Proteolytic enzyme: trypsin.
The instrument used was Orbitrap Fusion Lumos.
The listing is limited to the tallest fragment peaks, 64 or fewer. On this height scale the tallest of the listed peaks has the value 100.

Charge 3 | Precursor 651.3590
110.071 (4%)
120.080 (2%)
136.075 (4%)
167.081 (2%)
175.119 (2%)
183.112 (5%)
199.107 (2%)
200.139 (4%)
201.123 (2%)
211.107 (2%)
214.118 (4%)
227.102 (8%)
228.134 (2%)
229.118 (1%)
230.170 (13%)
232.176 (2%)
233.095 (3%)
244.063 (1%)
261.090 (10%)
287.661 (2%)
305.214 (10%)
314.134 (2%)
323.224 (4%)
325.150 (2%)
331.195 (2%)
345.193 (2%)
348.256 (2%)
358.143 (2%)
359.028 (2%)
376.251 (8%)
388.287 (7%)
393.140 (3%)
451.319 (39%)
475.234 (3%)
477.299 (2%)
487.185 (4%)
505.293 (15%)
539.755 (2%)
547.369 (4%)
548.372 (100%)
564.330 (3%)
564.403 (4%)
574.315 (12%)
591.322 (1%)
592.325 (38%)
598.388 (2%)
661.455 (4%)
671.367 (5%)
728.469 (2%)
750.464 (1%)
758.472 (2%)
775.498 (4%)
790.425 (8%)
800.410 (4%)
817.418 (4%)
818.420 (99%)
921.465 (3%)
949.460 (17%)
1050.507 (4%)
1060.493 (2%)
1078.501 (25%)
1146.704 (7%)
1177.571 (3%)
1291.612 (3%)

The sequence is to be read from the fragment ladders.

A precursor at m/z 651.3590 with charge 3+ means a neutral mass of 1951.055 Da.

y series, reading in from the C-terminus, initial value water plus a proton (19.018):
y1 451.319: +432.301 = K(+304.21)
y2 548.372: +97.053 = P
y3 661.455: +113.083 = L/I
y4 775.498: +114.043 = N
Remaining mass between the last y ion and MH+: 1176.56 = unidentified residues

Start at 1.007 (a proton) and follow the b series from the N-terminus:
b1 376.251: +375.244 = A with the terminal +304.21
b2 505.293: +129.042 = E
b3 592.325: +87.032 = S
b5 818.420: +226.095 = a gap, perhaps E + P
b6 949.460: +131.040 = M
b7 1078.501: +129.041 = E
b8 1177.571: +99.070 = V
b9 1291.612: +114.041 = N
Last b -> MH+ - H2O (whole peptide): 642.44 = unidentified residues

Putting the steps together: (tmtpro)-AES[226.095]MEVNLPK(tmtpro). This is not a full sequence. Read L as L or I.

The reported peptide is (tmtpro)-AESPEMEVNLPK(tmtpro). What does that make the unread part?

226.095 = PE (calculated 226.095)
The whole peptide comes to 1951.058 Da, against 1951.055 measured.

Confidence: confident
Fragment ions: 199.107 -> PE-CO internal, 200.139 -> NL-CO internal, 201.123 -> EV-CO internal, 211.107 -> EV-H2O internal, 214.118 -> VN internal, 227.102 -> PE internal, 228.134 -> NL internal, 229.118 -> EV internal, 233.095 -> EM-CO internal, 261.090 -> EM internal, 305.214 -> whole tag, 314.134 -> ESP internal, 348.256 -> a1, 358.143 -> PEM internal, 376.251 -> b1, 451.319 -> y1, 477.299 -> a2, 487.185 -> PEME internal, 505.293 -> b2, 548.372 -> y2, 564.330 -> a3, 574.315 -> b3-H2O, 592.325 -> b3, 661.455 -> y3, 671.367 -> b4-H2O, 758.472 -> y4-NH3, 775.498 -> y4, 790.425 -> a5, 800.410 -> b5-H2O, 818.420 -> b5, 921.465 -> a6, 949.460 -> b6, 1050.507 -> a7, 1060.493 -> b7-H2O, 1078.501 -> b7, 1177.571 -> b8, 1291.612 -> b9